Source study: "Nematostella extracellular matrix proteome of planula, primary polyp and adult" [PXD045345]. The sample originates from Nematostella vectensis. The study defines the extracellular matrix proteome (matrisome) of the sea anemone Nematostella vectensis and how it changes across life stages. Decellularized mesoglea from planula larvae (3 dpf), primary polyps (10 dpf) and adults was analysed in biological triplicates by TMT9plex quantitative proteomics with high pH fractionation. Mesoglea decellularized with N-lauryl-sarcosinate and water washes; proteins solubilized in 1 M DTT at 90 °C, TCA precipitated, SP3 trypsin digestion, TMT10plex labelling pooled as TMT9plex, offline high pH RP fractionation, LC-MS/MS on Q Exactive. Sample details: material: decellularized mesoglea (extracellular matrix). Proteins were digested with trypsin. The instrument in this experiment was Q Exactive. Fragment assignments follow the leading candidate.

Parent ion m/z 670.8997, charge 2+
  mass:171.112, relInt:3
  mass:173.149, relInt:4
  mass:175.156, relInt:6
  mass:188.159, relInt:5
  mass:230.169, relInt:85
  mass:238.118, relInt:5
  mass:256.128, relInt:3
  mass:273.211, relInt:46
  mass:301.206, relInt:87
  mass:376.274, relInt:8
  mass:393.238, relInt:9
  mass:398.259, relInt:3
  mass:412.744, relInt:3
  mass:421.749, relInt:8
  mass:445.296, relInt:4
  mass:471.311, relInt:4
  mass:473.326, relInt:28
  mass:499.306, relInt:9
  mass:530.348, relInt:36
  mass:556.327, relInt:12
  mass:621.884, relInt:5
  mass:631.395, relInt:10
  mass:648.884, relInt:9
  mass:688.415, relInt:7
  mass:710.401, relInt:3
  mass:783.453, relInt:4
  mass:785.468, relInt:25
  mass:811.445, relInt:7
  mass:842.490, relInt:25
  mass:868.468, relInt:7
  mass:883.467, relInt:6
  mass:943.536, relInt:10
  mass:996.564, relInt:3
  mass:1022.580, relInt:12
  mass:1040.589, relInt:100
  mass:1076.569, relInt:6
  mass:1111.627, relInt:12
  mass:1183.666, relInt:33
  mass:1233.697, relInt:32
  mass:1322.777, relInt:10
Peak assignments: whole tag = 230.169, internal-PTG-H2O = 238.118, internal-PTG = 256.128, a1+ = 273.211, b1+ = 301.206, y1+ = 376.274, y6++ = 393.238, b2+ = 398.259, y7-H2O++ = 412.744, y7++ = 421.749, a3+ = 471.311, y2+ = 473.326, b3+ = 499.306, y3+ = 530.348, b4+ = 556.327, y4+ = 631.395, y5+ = 688.415, b6+ = 710.401, a7+ = 783.453, y6+ = 785.468, b7+ = 811.445, y7+ = 842.490, b8+ = 868.468, y8+ = 943.536, y9-H2O+ = 1022.580, y9+ = 1040.589
Peptide matches:
* [TMT6plex]-APTGPGTGPK[TMT6plex] (secure, 99%)
Modified residues: a TMT 6/10/11-plex tag on the N-terminus and a TMT 6/10/11-plex tag on K10
Elemental formula: C54[13C]8H103N13[15N]2O17
Calculated mass: 1339.7865 Da
Intensity explained: 80%
Protein match: MAM and LDL-receptor class A domain-containing protein (NEMVEDRAFT_v1g239043, A7RL31)
Residues: 3482-3491
Species: Nematostella vectensis
Residues the ladder does not order: none